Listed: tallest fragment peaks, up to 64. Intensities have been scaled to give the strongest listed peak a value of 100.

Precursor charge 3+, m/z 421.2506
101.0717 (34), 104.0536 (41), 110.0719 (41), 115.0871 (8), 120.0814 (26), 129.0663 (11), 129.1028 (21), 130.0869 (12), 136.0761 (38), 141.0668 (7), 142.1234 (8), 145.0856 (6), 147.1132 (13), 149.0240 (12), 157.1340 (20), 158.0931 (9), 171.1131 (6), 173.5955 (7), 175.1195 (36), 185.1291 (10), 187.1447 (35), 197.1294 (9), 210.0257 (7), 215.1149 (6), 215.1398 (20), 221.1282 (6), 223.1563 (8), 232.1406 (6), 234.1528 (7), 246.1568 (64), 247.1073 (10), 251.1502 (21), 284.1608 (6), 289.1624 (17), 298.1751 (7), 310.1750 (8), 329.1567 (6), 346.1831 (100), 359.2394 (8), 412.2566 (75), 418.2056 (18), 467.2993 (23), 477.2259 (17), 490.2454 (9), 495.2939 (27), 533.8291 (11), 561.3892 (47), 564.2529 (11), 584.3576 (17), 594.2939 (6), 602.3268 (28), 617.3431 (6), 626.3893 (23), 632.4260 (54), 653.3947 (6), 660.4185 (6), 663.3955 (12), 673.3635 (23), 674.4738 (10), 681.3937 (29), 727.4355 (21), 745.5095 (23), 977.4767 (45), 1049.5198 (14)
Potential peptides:
1. HLKPIALAGDAR - 99%
Modified residues: none
Calculated mass: 1260.7303 Da
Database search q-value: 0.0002
Neutral mass: 1260.730 Da
Peak identities: y1 (175.12) | y2 (246.16) | y4 (418.21) | y6 (602.33) | y7 (673.36) | b2 (251.15) | b6 (660.42) | y1-NH3 (158.09) | a2 (223.16) | a6 (632.43) | Imm-H (110.07)

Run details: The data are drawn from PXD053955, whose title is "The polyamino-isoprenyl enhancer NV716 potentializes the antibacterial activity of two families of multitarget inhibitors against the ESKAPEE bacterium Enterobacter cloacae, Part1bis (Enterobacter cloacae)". Source organism: Enterobacter cloacae. The digestion used trypsin. Measurements were performed with Q Exactive Plus as the instrument. Fragment peaks have been charge-reduced to 1+ wherever their charge could be determined.